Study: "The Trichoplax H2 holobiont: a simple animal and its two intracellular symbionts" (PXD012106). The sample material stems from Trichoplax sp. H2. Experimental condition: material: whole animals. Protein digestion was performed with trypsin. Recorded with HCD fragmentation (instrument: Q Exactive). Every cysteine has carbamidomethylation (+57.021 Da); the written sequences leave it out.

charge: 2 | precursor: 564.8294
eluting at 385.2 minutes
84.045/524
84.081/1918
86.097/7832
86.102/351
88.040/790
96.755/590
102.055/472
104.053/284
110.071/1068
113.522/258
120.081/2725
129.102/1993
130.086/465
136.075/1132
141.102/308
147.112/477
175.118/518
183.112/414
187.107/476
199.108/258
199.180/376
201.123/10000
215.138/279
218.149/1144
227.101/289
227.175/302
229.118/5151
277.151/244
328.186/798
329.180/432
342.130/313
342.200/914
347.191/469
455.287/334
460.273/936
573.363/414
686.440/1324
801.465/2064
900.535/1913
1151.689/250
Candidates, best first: {"DLVDLLLEAK": "99%"}
Modified residues: none; Monoisotopic mass: 1127.6438 Da; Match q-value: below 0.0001; Order not fixed by the main ion series: D1-L2
Peak labels:
84.045/524 = E-18 immonium
84.081/1918 = K-17 immonium
86.097/7832 = L/I immonium
86.102/351 = n/a
88.040/790 = a1
96.755/590 = n/a
102.055/472 = E immonium
104.053/284 = n/a
110.071/1068 = n/a
113.522/258 = n/a
120.081/2725 = n/a
129.102/1993 = y1-18
130.086/465 = y1-17
136.075/1132 = n/a
141.102/308 = n/a
147.112/477 = y1
175.118/518 = n/a
183.112/414 = n/a
187.107/476 = n/a
199.108/258 = n/a
199.180/376 = int. LL-28
201.123/10000 = a2
215.138/279 = n/a
218.149/1144 = y2
227.101/289 = n/a
227.175/302 = int. LL
229.118/5151 = b2
277.151/244 = n/a
328.186/798 = b3
329.180/432 = y3-18
342.130/313 = n/a
342.200/914 = int. DLL
347.191/469 = y3
455.287/334 = int. DLLL
460.273/936 = y4
573.363/414 = y5
686.440/1324 = y6
801.465/2064 = y7
900.535/1913 = y8
1151.689/250 = n/a